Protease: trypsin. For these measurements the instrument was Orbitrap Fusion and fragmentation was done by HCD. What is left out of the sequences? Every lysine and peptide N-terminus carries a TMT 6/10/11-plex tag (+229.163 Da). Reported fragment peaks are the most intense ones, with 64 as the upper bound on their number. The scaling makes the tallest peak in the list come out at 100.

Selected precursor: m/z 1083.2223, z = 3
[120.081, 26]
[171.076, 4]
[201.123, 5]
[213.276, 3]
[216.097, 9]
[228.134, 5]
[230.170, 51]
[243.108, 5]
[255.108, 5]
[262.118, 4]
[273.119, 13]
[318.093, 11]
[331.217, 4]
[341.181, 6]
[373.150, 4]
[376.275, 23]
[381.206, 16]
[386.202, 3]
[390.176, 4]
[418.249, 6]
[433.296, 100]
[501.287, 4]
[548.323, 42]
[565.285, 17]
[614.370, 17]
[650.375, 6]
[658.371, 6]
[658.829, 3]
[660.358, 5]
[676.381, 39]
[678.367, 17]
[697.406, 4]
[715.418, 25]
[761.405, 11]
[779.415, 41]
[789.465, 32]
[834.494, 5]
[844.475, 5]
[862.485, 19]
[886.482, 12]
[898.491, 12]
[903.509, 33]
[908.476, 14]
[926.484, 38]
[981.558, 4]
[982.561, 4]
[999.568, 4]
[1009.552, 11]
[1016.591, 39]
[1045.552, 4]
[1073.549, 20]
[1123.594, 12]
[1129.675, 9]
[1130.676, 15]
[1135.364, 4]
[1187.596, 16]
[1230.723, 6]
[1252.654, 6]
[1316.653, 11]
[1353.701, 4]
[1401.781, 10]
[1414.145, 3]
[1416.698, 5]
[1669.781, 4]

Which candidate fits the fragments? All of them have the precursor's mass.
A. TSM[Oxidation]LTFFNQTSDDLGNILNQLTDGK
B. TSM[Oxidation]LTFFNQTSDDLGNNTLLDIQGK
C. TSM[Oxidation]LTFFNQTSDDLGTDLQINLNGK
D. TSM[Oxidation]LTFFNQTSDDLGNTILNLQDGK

Choice D, TSM[Oxidation]LTFFNQTSDDLGNTILNLQDGK.

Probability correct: 0.99
Fragment annotation: y2 = 433.30 | tag ion = 230.17 | y3 = 548.32 | b5 = 779.42 | y7 = 1016.59 | y4 = 676.38 | b6 = 926.48 | y6 = 903.51 | y5 = 789.47 | immonium F = 120.08 | b5-CH4SO = 715.42 | y1 = 376.28 | b7 = 1073.55 | b6-CH4SO = 862.49 | b4-CH4SO = 614.37 | b3 = 565.29 | b4 = 678.37 | b8 = 1187.60 | b6-H2O = 908.48 | int(GNT) = 273.12 | y6-NH3 = 886.48 | a6 = 898.49 | b8-CH4SO = 1123.59 | int(SDD) = 318.09 | b5-H2O = 761.41 | b7-CH4SO = 1009.55 | y11 = 1401.78 | y8 = 1129.68 | int(NT) = 216.10 | a4 = 650.38 | b2 = 418.25 | y9 = 1230.72 | y4-H2O = 658.37 | int(LN) = 228.13 | b10 = 1416.70 | int(NQ) = 243.11 | b4-H2O = 660.36 | int(GNT-H2O) = 255.11 | b1 = 331.22 | int(FNQ) = 390.18 | y7-NH3 = 999.57 | b3-CH4SO = 501.29 | a7 = 1045.55 | int(FN) = 262.12 | b13-CH4SO = 1669.78 | int(LGNT) = 386.20